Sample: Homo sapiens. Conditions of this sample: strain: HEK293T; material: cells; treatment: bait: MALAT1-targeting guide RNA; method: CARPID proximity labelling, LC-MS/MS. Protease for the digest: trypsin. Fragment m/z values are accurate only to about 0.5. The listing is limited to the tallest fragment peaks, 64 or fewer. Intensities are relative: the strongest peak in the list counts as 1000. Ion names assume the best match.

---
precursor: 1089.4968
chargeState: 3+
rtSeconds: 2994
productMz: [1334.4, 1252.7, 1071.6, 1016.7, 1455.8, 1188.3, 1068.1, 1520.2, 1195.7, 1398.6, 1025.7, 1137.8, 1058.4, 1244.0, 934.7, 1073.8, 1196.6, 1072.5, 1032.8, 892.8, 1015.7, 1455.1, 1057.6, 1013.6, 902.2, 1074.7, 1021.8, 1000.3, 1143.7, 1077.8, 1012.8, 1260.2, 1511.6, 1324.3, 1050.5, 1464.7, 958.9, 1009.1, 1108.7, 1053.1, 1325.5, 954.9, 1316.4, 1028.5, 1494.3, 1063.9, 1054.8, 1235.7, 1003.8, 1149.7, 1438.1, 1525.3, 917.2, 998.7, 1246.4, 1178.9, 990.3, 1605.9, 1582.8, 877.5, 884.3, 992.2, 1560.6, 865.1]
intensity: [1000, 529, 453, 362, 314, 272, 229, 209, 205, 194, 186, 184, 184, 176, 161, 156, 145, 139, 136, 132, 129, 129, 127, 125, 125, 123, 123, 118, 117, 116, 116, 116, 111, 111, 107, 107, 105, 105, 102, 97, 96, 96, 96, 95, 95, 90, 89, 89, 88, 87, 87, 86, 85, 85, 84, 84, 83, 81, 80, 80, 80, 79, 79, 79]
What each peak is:
877.5: y8
902.2: y17^2
934.7: y9
1016.7: y19^2
1021.8: y10
1073.8: y20^2
1108.7: y11
1137.8: y21^2
1188.3: y22^2
1195.7: y12
1196.6: y12 isotope
1252.7: y23^2
1324.3: b23^2
1334.4: y24^2
1398.6: y25^2
1464.7: b12
1525.3: b27^2
ID: DIENQYETQITQ(deam)IEHEVSSSGQEVQ(deam)SSAK
Conf.: 0.30
Close rivals: DIENQYETQITQ(deam)IEHEVSSSGQ(deam)EVQSSAK [0.25]; DIENQYETQ(deam)ITQIEHEVSSSGQEVQ(deam)SSAK [0.20]; DIENQYETQ(deam)ITQIEHEVSSSGQ(deam)EVQSSAK [0.20]
Source protein: Keratin, type I cytoskeletal 9 (KRT9, P35527) | Location: 340-368 | Organism: Homo sapiens